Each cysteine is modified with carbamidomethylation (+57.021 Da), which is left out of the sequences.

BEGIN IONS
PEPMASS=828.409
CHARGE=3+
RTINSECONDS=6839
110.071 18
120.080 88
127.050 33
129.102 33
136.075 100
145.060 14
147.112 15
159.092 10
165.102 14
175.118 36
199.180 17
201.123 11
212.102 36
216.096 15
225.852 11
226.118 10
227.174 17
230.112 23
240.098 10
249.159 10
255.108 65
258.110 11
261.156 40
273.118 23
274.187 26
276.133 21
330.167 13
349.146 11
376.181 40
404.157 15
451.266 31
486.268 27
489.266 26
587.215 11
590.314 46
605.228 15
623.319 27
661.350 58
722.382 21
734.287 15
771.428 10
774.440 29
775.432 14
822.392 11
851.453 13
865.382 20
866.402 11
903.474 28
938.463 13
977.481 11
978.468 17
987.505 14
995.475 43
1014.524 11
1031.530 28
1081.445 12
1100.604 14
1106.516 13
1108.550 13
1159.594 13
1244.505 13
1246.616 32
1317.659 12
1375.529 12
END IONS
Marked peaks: 120.080 -> Imm-F, 255.108 -> b2-H2O, 661.350 -> y6, 590.314 -> y5, 261.156 -> y2, 376.181 -> y3, 129.102 -> y1-H2O, 1246.616 -> y11, 774.440 -> y7, 903.474 -> y8, 1031.530 -> y9, 489.266 -> y4, 273.118 -> b2, 230.112 -> internal QE-CO, 865.382 -> b7, 199.180 -> internal LL-CO, 227.174 -> internal LL, 978.468 -> b8, 404.157 -> b3, 605.228 -> b5, 147.112 -> y1, 734.287 -> b6-H2O, 216.096 -> internal SQ, 145.060 -> b1, 1159.594 -> y10, 330.167 -> internal TLD, 1317.659 -> y12, 201.123 -> internal LS, 258.110 -> internal QE, 587.215 -> b5-H2O, 822.392 -> p-H2O^3, 240.098 -> internal QE-H2O
Potential peptides:
1. [+43.0058]-TQMNSFLLSTASQQEIATLDNK (0.90)
Modifications: carbamylation on the N-terminus
Molecular formula: C104H171N29O39S
Cleavages seen: 18 of 21
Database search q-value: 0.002
Protein match: SWI/SNF-related matrix-associated actin-dependent regulator of chromatin subfamily D member 1 (SMARCD1, Q96GM5)
Position in protein: 402-423
Organism: Homo sapiens
Precursor neutral mass: 2482.205 Da

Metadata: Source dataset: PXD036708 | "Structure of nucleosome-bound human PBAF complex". Taxon: Homo sapiens. The sample: strain: Expi293F; material: purified recombinant PBAF complex bound to acetylated nucleosome; treatment: DSS cross-linking with ADP-BeF3. Proteins were digested with trypsin. Fragmentation: HCD; instrument: Q Exactive.